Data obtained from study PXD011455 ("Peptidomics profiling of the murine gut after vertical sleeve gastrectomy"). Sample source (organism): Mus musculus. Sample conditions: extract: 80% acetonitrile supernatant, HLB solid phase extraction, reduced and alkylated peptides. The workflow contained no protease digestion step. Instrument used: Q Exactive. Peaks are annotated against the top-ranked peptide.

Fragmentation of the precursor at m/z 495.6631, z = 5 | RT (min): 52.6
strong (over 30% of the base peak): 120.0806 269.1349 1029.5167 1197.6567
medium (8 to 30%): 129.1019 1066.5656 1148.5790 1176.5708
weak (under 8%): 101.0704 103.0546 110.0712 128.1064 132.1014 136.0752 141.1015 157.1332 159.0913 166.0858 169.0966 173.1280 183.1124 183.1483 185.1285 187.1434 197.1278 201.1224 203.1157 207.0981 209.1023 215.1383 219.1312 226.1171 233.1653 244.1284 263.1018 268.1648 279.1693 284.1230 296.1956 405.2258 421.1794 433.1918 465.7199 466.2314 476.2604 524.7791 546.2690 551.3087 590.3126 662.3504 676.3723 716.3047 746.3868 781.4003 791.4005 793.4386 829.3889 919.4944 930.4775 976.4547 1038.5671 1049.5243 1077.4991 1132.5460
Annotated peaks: y1 132.10, y2 279.17, y7 793.44, y11 1197.66, b2 201.12, b7 746.39, b10 1029.52, b11 1176.57, b2-H2O 183.11, b3-H2O 296.20, a2 173.13, a11 1148.58, int(PAV) 268.16, int(PAD) 284.12, int(PAVH) 405.23, int(HPAD) 421.18, int(ASHH) 433.19, int(PAVHA) 476.26, immonium H 110.07, immonium F 120.08
Proposed sequence: VTLASHHPADFTPAVHASLDKFL [0.45]; alternatively VTLASHHPADFTPAVHASLDKFI [0.45]
These differ only by I and L, which have the same mass.